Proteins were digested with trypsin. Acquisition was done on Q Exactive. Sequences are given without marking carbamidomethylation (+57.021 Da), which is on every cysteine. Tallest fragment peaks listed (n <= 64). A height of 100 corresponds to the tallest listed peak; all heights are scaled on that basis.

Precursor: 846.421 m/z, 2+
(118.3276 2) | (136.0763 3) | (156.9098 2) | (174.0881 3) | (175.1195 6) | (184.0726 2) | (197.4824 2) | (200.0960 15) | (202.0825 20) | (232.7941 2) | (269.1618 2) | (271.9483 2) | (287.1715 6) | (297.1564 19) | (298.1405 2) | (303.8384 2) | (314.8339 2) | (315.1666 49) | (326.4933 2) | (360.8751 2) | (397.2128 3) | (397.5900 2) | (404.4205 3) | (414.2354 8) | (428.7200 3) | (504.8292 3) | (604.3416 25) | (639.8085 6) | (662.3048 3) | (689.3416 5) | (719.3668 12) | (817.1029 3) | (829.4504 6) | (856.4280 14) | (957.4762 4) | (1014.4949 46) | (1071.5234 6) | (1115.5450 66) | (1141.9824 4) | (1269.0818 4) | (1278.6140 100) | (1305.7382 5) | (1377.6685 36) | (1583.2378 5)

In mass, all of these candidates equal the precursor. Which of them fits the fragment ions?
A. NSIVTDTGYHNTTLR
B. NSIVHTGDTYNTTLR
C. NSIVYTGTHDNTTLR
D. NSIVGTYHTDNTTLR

NSIVYTGTHDNTTLR, labeled C.

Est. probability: 99%
Peak labels: 136.0763 immonium Y; 174.0881 a2; 175.1195 y1; 184.0726 b2-H2O; 202.0825 b2; 287.1715 a3; 297.1564 b3-H2O; 298.1405 b3-NH3; 315.1666 b3; 397.2128 b4-NH3; 414.2354 b4; 428.7200 y7(2+); 604.3416 y5; 639.8085 y11(2+); 689.3416 y12(2+); 719.3668 y6; 856.4280 y7; 957.4762 y8; 1014.4949 y9; 1115.5450 y10; 1278.6140 y11; 1377.6685 y12